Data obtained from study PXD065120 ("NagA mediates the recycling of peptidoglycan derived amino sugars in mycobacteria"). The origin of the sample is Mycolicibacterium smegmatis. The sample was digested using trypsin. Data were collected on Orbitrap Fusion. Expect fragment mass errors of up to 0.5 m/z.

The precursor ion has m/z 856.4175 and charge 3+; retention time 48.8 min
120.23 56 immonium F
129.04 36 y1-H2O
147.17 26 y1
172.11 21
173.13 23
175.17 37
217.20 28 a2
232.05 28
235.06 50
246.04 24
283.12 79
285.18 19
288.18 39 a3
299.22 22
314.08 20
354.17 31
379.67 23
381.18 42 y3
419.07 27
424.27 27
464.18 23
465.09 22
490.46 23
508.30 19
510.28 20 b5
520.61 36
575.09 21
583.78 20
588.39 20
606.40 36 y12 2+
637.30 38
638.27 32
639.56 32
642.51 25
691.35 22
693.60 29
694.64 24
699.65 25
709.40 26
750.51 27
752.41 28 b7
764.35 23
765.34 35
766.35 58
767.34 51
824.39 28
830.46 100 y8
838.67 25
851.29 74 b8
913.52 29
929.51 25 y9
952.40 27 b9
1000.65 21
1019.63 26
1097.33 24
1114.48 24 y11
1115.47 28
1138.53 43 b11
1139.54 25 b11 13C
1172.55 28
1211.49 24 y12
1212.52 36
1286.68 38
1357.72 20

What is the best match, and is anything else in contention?
LMAGHELVTEGFAPGQVGSSAM(ox)PHK
Probability: 99%

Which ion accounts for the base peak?
The ion observed at m/z 830.46 is y8. It represents the last 8 residues (GSSAMPHK), charge 1+.

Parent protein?
Adenylosuccinate lyase (purB, A0R4I6), residues 261 to 285.

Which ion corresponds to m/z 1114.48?
The peak at m/z 1114.48 is y11: the last 11 residues (GQVGSSAMPHK), charge 1+.

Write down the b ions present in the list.
b5, b7, b8, b9 and b11.